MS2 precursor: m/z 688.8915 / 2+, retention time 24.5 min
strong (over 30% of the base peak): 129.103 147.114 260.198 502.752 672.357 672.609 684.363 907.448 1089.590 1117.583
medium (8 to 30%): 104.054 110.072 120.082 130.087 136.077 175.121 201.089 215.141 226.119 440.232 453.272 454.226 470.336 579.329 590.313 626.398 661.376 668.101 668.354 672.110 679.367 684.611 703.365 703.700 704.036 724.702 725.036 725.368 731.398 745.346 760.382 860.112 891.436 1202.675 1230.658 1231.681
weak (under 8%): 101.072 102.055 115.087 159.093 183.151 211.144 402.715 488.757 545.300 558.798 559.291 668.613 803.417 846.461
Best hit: AEAFRGAGFPIIK
Reliability: 99%
Mods: none; Formula: C65H101N17O16; Theoretical neutral mass: 1375.7612 Da; Mass error: +5.2 ppm; Explained intensity: 52%; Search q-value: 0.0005
Fragment ions:
102.055  imm. E
120.082  imm. F
129.103  y1-H2O
130.087  y1-NH3
147.114  y1
201.089  b2
260.198  y2
454.226  b9²⁺
470.336  y4
502.752  b10²⁺
559.291  b11²⁺
703.365  b7
760.382  b8
907.448  b9
1089.590  a11
1117.583  b11
1202.675  a12
1230.658  b12

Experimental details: The sample comes from Acididesulfobacillus acetoxydans. The sample: strain: DSM 29876; material: cells; medium: anoxic basal medium with glycerol and yeast extract; time: mid-exponential phase; treatment: sulfate as electron acceptor (20 mM sulfate). Protease: trypsin. Acquired on Orbitrap Exploris 480 with HCD.